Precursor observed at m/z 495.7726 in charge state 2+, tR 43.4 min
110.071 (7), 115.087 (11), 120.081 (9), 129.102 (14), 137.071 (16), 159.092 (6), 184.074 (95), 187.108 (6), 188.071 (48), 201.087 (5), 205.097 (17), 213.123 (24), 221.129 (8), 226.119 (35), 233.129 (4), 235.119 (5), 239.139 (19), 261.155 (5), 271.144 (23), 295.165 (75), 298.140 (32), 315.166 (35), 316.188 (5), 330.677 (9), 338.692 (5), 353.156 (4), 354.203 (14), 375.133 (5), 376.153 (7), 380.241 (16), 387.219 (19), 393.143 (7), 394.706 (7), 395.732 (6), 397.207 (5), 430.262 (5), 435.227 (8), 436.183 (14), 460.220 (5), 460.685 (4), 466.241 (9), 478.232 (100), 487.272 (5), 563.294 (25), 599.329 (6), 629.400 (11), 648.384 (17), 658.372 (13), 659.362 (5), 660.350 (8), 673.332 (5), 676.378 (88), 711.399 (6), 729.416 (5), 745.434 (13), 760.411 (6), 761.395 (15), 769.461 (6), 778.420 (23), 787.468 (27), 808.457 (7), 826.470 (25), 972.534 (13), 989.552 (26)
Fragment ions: 315.166 is y_3 +PQA | 563.294 is b_5 | 676.378 is b_6 +L | 338.692 is b_6(2+) | 387.219 is b_7(2+) +P | 201.087 is y_2-NH3 | 298.140 is y_3-NH3 | 658.372 is b_6-H2O | 648.384 is a_6 | 353.156 is internal HSQ | 466.241 is internal HSQL | 660.350 is internal PHSQLP | 110.071 is immonium H
Candidates, best first:
1) LPHSQLPQA - almost certain
Molecular formula: C44H71N13O13
Precursor mass error: +1.2 ppm
Backbone bonds with an ion: 3 of 8
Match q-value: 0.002
Protein match: Protein lin-54 homolog (LIN54, Q6MZP7)
Protein positions: 156-164
Protein's organism: Homo sapiens
Precursor neutral mass: 989.531 Da
Stretches of unproven order: L1-Q5, Q8-A9

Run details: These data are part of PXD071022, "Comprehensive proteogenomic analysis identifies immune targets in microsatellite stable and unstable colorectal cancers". Source organism: Homo sapiens. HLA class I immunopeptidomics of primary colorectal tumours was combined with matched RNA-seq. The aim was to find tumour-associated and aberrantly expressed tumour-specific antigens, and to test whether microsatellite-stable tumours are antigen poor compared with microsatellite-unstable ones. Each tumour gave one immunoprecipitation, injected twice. Protease: none. Acquisition was done on Orbitrap Ascend.